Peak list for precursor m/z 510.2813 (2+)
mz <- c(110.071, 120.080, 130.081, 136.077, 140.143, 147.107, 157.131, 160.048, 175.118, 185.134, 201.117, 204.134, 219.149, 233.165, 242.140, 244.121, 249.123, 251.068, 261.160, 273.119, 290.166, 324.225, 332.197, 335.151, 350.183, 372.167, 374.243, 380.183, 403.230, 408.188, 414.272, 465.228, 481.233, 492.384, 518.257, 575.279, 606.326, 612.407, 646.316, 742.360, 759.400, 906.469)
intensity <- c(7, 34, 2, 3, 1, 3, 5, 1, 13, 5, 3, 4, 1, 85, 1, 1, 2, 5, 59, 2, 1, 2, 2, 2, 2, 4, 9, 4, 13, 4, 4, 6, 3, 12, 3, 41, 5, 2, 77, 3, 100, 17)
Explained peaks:
175.118	y1 +R
403.230	y3 +LD
518.257	y4 +D
575.279	y5 +G
646.316	y6 +A
759.400	y7 +L
906.469	y8 +F
261.160	b2 +LF
374.243	b3 +L
273.119	y2-NH3
233.165	a2
332.197	internal FLA
120.080	immonium F
Peptide: LFLAGDLDR (0.99)
Modified residues: none | Calculated mass: 1018.5447 Da | Precursor error: +3.2 ppm | Intensity explained: 82% | Protein: EF-hand domain-containing protein (HPBE_LOCUS6979, A0A3P7XAC0) | Measured neutral mass: 1018.548 Da

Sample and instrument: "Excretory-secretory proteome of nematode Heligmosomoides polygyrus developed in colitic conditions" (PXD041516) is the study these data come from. The sample was taken from Heligmosomoides polygyrus bakeri. Protein cleavage by trypsin. These spectra were measured on LTQ Orbitrap Elite.